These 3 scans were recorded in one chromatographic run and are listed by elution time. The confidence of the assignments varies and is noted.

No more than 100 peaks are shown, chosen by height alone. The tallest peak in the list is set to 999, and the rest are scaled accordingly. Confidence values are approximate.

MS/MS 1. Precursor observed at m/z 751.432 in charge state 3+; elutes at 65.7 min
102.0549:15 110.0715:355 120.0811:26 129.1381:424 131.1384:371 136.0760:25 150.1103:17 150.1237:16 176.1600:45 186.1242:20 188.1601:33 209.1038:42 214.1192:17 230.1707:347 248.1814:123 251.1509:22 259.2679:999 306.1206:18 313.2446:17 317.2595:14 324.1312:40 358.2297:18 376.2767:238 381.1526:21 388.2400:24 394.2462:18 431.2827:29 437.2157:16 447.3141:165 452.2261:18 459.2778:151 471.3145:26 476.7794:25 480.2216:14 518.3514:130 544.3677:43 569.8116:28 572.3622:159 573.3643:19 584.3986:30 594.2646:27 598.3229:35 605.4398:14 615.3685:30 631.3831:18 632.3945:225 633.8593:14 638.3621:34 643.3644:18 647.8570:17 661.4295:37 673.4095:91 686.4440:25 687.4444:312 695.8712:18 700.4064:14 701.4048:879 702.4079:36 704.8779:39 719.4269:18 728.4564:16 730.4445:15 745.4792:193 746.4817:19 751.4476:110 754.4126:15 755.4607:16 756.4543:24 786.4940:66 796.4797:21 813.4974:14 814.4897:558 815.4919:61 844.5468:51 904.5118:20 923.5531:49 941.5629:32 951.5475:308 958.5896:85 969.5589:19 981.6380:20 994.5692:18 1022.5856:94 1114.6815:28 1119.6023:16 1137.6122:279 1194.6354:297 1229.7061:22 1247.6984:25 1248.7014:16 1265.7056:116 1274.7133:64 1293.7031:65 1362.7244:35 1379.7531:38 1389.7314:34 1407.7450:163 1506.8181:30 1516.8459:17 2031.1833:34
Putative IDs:
  [+229.1629]-TGAIEIHADGVNVLNAAK[+229.1629] selected as M+1	99%
Source protein: Aspartate--tRNA(Asp/Asn) ligase (aspS, O32038)
Order not shown by the fragments: T1-G2
Ions assigned:
ion	m/z
y1	376.2767
y2	447.3141
y3	518.3514
y4	632.3945
y5	745.4792
y6	844.5468
y7	958.5896
y9	1114.6815
y10	1229.7061
b2	388.2400
b3	459.2778
b4	572.3622
b5	701.4048
b6	814.4897
b7	951.5475
b8	1022.5856
b9	1137.6122
b10	1194.6354
b11	1293.7031
b12	1407.7450
b13	1506.8181
y5-NH3	728.4564
y7-NH3	941.5629
b6-H2O	796.4797
b9-H2O	1119.6023
b12-H2O	1389.7314
a3	431.2827
a4	544.3677
a5	673.4095
a6	786.4940
a7	923.5531
a11	1265.7056
a12	1379.7531
int(VN-CO)	186.1242
int(HA)	209.1038
int(VN)	214.1192
int(IH)	251.1509
int(HAD)	324.1312
int(HADG)	381.1526
int(IHAD)	437.2157
imm E	102.0549
imm H	110.0715
whole tag	230.1707
reporter	129.1381
reporter	131.1384
b4 iso1	573.3643
b5 iso1	702.4079
y5 iso1	746.4817
b6 iso1	815.4919

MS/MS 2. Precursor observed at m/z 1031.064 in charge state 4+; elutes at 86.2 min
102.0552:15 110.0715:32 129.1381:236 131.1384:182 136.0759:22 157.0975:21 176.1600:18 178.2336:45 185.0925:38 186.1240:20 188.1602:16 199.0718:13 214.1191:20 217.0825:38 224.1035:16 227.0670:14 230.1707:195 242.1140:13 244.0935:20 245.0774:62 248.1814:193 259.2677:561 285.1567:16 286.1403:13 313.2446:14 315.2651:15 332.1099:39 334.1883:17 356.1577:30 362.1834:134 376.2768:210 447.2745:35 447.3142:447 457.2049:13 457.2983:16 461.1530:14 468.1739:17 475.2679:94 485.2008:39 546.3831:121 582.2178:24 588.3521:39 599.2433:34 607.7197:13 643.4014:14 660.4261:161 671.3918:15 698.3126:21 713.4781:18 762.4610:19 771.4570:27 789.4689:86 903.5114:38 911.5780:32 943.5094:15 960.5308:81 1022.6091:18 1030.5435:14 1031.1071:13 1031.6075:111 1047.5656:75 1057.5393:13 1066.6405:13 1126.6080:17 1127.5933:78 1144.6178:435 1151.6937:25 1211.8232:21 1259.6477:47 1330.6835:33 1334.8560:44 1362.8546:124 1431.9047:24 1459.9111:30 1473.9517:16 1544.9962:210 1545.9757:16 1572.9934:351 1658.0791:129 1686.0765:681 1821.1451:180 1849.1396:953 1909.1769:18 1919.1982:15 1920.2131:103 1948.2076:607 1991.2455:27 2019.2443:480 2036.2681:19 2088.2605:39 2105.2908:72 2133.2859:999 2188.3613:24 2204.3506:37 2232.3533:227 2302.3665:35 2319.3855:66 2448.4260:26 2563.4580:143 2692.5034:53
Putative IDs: no reliable match

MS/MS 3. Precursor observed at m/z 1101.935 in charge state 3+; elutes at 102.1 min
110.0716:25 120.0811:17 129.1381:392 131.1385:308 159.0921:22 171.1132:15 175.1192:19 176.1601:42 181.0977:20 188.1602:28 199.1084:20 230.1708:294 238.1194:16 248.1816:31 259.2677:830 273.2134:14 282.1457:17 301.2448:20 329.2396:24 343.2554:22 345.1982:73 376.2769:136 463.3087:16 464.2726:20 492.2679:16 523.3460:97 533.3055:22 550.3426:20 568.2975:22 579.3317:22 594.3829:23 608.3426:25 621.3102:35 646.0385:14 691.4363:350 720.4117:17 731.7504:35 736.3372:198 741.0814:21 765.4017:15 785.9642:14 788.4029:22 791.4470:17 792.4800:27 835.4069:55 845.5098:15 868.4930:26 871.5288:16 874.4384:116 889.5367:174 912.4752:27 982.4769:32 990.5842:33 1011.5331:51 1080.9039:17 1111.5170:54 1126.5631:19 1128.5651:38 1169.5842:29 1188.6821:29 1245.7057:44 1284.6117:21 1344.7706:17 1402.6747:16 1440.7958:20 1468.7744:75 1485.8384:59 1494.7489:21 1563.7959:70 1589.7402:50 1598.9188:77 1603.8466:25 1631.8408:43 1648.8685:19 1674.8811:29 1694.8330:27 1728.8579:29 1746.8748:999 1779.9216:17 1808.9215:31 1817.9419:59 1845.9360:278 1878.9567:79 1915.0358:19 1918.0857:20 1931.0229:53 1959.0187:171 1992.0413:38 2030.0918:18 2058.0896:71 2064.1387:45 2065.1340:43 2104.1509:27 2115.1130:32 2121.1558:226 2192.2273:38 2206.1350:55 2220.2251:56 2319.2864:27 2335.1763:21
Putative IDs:
  [+229.1629]-DFEDVFEK[+229.1629]YDVIVGPTTPTPAFK[+229.1629] selected as M+1	99%
Source protein: Glutamyl-tRNA(Gln) amidotransferase subunit A (gatA, O06491)
Order not shown by the fragments: P15-T16
Ions assigned:
ion	m/z
y1	376.2769
y2	523.3460
y3	594.3829
y4	691.4363
y5	792.4800
y6	889.5367
y7	990.5842
y9	1188.6821
y10	1245.7057
y11	1344.7706
b1	345.1982
b2	492.2679
b3	621.3102
b4	736.3372
b5	835.4069
b6	982.4769
b7	1111.5170
b8	1468.7744
b9	1631.8408
b10	1746.8748
b11	1845.9360
b12	1959.0187
b13	2058.0896
b14	2115.1130
y6-H2O	871.5288
b10-H2O	1728.8579
a2	464.2726
a9	1603.8466
a11	1817.9419
a12	1931.0229
a13	2030.0918
int(PT-CO)	171.1132
int(PT-H2O)	181.0977
int(PT)	199.1084
int(EK[+229.1629]YD)	765.4017
imm F	120.0811
whole tag	230.1708
reporter	129.1381
reporter	131.1385

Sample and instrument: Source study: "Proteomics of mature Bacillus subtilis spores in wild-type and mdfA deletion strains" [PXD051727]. The sample material stems from Bacillus subtilis PY79. Conditions of this sample: strain: PY79; material: mature spores; extract: high pH reversed-phase peptide fraction; fraction: 5. The proteins were cleaved with trypsin. The instrument in this experiment was Orbitrap Fusion.